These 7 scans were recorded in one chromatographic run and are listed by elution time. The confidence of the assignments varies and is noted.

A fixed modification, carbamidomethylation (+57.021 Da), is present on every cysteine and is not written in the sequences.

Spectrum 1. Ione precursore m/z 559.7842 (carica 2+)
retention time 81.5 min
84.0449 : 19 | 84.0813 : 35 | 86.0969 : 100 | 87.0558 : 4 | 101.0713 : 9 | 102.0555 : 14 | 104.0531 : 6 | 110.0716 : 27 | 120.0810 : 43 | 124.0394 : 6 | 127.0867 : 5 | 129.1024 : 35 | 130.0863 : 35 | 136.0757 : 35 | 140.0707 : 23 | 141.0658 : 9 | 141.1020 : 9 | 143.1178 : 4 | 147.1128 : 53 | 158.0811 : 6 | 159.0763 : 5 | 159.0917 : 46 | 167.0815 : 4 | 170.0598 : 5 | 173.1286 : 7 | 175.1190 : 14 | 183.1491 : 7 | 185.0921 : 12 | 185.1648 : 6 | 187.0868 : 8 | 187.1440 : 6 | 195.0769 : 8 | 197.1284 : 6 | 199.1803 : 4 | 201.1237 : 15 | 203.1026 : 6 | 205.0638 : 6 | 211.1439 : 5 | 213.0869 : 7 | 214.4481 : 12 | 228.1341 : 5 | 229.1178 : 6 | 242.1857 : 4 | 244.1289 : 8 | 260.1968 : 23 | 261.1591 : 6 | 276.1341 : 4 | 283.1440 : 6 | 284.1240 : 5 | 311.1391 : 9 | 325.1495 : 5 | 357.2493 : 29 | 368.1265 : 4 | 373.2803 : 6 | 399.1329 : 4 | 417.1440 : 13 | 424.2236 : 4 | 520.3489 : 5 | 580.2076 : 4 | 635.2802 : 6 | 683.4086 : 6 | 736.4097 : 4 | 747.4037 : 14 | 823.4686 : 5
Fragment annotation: y1 at 147.1128 | y2 at 260.1968 | y3 at 357.2493 | y6 at 747.4037 | y1-H2O at 129.1024 | y1-NH3 at 130.0863 | y2-H2O at 242.1857 | a2 at 87.0558 | internal PL-CO at 183.1491 | internal DP-CO at 185.0921 | internal PL at 211.1439 | internal DP at 213.0869 | internal FQ at 276.1341 | immonium Q-NH3 at 84.0449 | immonium K-NH3 at 84.0813 | immonium L/I at 86.0969 | immonium Q at 101.0713 | immonium F at 120.0810 | immonium W at 159.0917
Likeliest peptide: GGAWFQDPLK
Confidence: 0.60
Other contenders: none

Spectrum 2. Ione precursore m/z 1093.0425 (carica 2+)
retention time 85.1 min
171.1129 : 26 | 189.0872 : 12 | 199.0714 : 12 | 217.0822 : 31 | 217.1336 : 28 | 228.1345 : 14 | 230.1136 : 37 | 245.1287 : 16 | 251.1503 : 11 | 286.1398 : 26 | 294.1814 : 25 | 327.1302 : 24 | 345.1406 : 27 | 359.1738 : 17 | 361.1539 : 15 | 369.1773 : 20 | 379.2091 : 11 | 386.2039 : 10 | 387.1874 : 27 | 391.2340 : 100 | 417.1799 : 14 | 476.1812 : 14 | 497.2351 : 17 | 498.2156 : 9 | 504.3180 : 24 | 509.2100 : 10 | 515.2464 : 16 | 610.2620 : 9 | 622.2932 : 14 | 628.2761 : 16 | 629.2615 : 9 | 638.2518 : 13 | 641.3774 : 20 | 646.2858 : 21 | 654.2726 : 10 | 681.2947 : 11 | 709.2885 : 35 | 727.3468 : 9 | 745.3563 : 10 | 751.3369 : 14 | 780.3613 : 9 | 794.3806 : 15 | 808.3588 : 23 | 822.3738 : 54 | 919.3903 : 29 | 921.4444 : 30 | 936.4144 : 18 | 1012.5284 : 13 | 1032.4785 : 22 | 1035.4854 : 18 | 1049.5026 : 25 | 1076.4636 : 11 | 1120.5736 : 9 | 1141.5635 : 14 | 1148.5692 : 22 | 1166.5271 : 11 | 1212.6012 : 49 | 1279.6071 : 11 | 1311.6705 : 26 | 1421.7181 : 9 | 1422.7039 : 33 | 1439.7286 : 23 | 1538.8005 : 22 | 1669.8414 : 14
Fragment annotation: y2 at 294.1814 | y3 at 391.2340 | y4 at 504.3180 | y5 at 641.3774 | y8 at 1012.5284 | y9 at 1141.5635 | y10 at 1212.6012 | y11 at 1311.6705 | y12 at 1439.7286 | y13 at 1538.8005 | y14 at 1669.8414 | b2 at 171.1129 | b3 at 286.1398 | b4 at 387.1874 | b5 at 515.2464 | b6 at 646.2858 | b7 at 745.3563 | y12-H2O at 1421.7181 | y12-NH3 at 1422.7039 | b4-H2O at 369.1773 | b5-H2O at 497.2351 | b5-NH3 at 498.2156 | b6-H2O at 628.2761 | b6-NH3 at 629.2615 | b7-H2O at 727.3468 | internal DT-CO at 189.0872 | internal DT-H2O at 199.0714 | internal DT at 217.0822 | internal PF-CO at 217.1336 | internal VQ at 228.1345 | internal TQ at 230.1136 | internal PF at 245.1287 | internal HL at 251.1503 | internal DTQ-H2O at 327.1302 | internal DTQ at 345.1406 | internal QMV at 359.1738 | internal TQM at 361.1539 | internal QHL at 379.2091 | internal DTQM at 476.1812 | internal NEQH at 509.2100
Likeliest peptide: GLDTQMVQVAENEQHLPFK via the M+1 peak
Confidence: 0.99
Other contenders: none

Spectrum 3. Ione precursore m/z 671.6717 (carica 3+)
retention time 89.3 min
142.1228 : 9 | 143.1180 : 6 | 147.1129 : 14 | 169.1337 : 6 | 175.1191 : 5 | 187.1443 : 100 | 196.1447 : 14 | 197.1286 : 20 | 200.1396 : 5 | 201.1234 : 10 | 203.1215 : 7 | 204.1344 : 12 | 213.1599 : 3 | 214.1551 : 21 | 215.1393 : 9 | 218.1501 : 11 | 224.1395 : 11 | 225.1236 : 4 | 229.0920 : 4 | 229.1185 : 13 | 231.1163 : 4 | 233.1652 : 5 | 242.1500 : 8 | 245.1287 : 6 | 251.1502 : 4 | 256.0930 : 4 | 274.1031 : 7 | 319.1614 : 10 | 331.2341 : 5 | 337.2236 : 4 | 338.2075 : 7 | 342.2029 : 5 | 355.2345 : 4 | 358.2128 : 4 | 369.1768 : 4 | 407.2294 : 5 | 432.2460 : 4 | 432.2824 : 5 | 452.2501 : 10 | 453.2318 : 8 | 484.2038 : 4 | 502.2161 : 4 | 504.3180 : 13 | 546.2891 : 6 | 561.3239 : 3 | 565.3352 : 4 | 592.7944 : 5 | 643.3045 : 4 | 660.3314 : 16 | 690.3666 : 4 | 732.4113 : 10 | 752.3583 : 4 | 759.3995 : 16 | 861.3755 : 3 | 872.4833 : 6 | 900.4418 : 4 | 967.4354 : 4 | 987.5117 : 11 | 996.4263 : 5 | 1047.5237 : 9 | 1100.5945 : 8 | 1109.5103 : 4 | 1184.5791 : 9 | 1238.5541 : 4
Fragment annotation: y1 at 147.1129 | y2 at 218.1501 | y3 at 331.2341 | y4 at 432.2824 | y5 at 561.3239 | y6 at 690.3666 | y9 at 1047.5237 | y10 at 1184.5791 | y10(2+) at 592.7944 | b2 at 215.1393 | y2-H2O at 200.1396 | y2-NH3 at 201.1234 | b2-H2O at 197.1286 | b4-H2O at 369.1768 | a2 at 187.1443 | internal N(+0.98)GT-H2O at 256.0930 | internal N(+0.98)GT at 274.1031 | internal LDL at 342.2029
Likeliest peptide: TIN(+0.98)GTLDLHDELEETLAK
Confidence: 0.90
Other contenders: none

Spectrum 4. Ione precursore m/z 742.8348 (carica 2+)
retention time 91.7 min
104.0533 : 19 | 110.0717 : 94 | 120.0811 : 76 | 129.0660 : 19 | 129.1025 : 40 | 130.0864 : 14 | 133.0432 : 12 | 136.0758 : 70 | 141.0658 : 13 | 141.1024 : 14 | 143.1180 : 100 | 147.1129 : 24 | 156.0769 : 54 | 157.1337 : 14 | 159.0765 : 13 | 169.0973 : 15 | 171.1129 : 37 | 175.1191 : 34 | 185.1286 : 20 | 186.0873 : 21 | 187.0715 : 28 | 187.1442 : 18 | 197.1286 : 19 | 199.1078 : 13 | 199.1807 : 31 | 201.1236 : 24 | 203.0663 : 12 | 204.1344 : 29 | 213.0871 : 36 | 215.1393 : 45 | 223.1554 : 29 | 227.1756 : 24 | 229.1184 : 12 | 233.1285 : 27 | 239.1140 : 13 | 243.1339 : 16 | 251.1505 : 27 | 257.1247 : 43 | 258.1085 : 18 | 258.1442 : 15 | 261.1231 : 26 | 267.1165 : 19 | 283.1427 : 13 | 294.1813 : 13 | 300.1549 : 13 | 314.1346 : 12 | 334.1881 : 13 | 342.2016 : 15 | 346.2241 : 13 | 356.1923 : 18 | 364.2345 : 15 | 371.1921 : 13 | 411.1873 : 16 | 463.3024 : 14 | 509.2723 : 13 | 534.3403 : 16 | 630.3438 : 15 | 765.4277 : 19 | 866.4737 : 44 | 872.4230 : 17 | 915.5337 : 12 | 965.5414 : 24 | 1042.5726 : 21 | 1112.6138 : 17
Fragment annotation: y1 at 156.0769 | y2 at 257.1247 | y3 at 356.1923 | b2 at 171.1129 | b3 at 258.1442 | y2-H2O at 239.1140 | a2 at 143.1180 | internal YFVV at 509.2723 | immonium M at 104.0533 | immonium H at 110.0717 | immonium F at 120.0811 | immonium Y at 136.0758
Likeliest peptide: GISDMTDYFVVTH
Confidence: 0.25
Other contenders: none

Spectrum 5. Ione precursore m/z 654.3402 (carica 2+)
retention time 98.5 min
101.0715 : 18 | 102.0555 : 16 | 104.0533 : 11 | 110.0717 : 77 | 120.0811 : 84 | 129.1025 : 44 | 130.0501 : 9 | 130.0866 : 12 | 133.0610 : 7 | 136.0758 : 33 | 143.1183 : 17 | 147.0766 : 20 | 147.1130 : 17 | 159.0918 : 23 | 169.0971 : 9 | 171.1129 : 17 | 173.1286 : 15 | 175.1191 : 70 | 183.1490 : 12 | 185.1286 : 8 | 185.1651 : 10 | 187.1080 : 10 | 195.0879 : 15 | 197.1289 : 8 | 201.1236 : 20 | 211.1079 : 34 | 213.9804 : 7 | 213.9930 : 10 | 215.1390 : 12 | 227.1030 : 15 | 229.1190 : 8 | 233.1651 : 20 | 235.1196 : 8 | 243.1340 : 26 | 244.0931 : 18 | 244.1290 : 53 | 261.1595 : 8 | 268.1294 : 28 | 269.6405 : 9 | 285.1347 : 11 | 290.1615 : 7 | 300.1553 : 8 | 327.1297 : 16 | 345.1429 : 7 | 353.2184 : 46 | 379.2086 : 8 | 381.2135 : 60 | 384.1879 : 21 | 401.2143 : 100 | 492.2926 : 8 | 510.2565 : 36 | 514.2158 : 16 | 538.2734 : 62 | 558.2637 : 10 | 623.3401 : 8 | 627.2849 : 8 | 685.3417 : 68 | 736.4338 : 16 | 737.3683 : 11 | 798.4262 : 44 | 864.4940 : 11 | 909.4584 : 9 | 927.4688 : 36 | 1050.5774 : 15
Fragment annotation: y1 at 175.1191 | y3 at 401.2143 | y4 at 538.2734 | y5 at 685.3417 | y6 at 798.4262 | y7 at 927.4688 | b2 at 211.1079 | b3 at 268.1294 | b4 at 381.2135 | b5 at 510.2565 | b6 at 623.3401 | y3-NH3 at 384.1879 | y7-H2O at 909.4584 | a4 at 353.2184 | internal GL-CO at 143.1183 | internal GL at 171.1129 | internal LE-CO at 215.1390 | internal PE at 227.1030 | internal LF-CO at 233.1651 | internal HP at 235.1196 | internal LE at 243.1340 | internal LF at 261.1595 | internal FH at 285.1347 | internal GLE at 300.1553 | immonium E at 102.0555 | immonium H at 110.0717 | immonium F at 120.0811
Likeliest peptide: LD(-18.01)GLELFHPER
Confidence: 0.85
Other contenders: none

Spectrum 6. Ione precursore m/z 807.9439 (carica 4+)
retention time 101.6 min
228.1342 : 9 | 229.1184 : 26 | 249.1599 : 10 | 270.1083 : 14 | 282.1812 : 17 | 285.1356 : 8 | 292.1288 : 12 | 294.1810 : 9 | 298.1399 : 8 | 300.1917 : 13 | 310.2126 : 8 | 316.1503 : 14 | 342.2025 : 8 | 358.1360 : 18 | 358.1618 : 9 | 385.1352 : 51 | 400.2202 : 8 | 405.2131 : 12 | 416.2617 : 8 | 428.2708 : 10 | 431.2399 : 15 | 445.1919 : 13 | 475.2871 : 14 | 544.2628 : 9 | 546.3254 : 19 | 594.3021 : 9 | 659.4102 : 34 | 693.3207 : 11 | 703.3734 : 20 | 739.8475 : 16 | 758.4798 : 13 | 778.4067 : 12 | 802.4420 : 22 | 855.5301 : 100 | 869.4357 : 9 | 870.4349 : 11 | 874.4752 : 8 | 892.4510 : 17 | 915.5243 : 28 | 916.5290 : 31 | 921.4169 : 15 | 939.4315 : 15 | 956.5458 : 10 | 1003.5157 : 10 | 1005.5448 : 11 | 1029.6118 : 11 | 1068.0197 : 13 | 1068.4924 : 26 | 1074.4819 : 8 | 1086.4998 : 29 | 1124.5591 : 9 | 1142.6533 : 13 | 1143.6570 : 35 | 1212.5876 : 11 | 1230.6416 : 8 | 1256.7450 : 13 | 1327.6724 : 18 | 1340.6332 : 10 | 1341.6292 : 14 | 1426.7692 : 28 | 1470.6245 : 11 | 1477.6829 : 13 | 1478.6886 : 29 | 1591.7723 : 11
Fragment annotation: y7 at 874.4752 | y8 at 1003.5157 | y11 at 1230.6416 | y13 at 1426.7692 | b3 at 300.1917 | b3-H2O at 282.1812
Likeliest peptide: VVTLYQ(+0.98)GATDVAVSLGVKPVGAVESWTQKPK
Confidence: 0.35
Other contenders: VVTLYQGATDVAVSLGVKPVGAVESWTQKPK via the M+1 peak [0.20]

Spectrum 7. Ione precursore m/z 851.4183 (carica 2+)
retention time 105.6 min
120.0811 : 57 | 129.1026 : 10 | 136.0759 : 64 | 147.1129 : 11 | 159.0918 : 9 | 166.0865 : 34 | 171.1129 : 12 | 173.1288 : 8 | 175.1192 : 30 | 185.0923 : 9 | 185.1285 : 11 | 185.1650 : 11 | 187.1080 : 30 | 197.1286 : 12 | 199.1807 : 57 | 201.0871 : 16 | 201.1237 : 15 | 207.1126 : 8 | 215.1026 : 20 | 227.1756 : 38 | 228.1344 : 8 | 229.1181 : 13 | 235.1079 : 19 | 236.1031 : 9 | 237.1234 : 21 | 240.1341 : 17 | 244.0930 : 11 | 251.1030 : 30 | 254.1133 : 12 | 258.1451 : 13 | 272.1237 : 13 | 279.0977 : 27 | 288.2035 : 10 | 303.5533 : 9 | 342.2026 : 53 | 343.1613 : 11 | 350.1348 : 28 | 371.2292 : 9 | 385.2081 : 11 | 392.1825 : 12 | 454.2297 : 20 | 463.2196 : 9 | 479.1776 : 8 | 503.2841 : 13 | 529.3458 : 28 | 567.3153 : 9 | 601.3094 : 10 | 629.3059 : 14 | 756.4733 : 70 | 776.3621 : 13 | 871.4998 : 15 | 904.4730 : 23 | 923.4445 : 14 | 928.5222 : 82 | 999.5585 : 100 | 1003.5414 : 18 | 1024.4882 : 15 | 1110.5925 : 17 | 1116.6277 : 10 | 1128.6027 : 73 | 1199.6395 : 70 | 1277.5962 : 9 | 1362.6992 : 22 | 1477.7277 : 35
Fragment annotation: y1 at 166.0865 | y2 at 237.1234 | b5 at 629.3059 | b7 at 923.4445 | b8 at 1024.4882 | b11-H2O at 1277.5962 | a5 at 601.3094 | immonium F at 120.0811 | immonium Y at 136.0759
Likeliest peptide: TYNLHFFTPSSIGAF
Confidence: 0.90
Other contenders: none

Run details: Biological source: Staphylococcus aureus. Cells were lysed with lysostaphin and deoxycholate, reduced with TCEP, alkylated with chloroacetamide, precipitated with chloroform-methanol, digested with trypsin and desalted on C18. Analysis was by nanoLC reversed-phase C18 on a Q Exactive HF-X with nano-ESI. The digesting enzyme was trypsin.